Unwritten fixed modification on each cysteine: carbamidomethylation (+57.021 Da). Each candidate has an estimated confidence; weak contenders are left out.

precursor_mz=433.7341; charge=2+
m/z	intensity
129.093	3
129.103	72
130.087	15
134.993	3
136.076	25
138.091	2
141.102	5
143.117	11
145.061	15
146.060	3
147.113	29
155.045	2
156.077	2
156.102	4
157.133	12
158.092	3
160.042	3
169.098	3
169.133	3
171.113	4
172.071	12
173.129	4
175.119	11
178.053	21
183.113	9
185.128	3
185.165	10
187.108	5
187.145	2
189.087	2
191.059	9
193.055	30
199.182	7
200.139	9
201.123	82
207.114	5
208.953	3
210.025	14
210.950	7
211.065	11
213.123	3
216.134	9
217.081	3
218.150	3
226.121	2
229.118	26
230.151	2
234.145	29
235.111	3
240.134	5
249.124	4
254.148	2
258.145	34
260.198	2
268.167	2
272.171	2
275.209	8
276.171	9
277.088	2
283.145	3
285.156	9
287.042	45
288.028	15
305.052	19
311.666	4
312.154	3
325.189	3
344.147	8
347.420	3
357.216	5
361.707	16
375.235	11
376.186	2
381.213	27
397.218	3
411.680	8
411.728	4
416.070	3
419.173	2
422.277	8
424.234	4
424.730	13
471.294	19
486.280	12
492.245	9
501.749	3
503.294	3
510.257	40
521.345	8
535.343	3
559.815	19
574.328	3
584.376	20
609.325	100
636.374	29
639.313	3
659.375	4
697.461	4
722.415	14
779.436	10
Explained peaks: y(1)-H2O = 129.103 | y(1)-NH3 = 130.087 | b(2) = 145.061 | y(1) = 147.113 | y(2)-H2O = 216.134 | a(3) = 230.151 | y(2) = 234.145 | b(3)-H2O = 240.134 | b(3) = 258.145 | b(4) = 357.216 | y(6)++ = 361.707 | internal-VEF = 376.186 | y(3) = 381.213 | parent-H2O++ = 424.730 | y(4)-H2O = 492.245 | y(4) = 510.257 | y(5) = 609.325 | y(6) = 722.415 | y(7) = 779.436
Top hit: SGIVEFSK
Match confidence: 0.99
Elemental formula: C39H63N9O13; Precursor error: -1.0 ppm; Backbone bonds with an ion: 7 of 7; Species: Dictyostelium discoideum; Order taken from the database: none

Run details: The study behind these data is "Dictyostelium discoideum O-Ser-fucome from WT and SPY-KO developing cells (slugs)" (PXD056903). The sample originates from Dictyostelium discoideum. The sample: strain: AX3; genotype: wild type; treatment: immunoprecipitation with anti-O-Ser-fucose antibody; extract: anti-FOS immunoprecipitate. The peptides result from digestion with trypsin. The instrument in this experiment was Q Exactive Plus; ions were fragmented by HCD.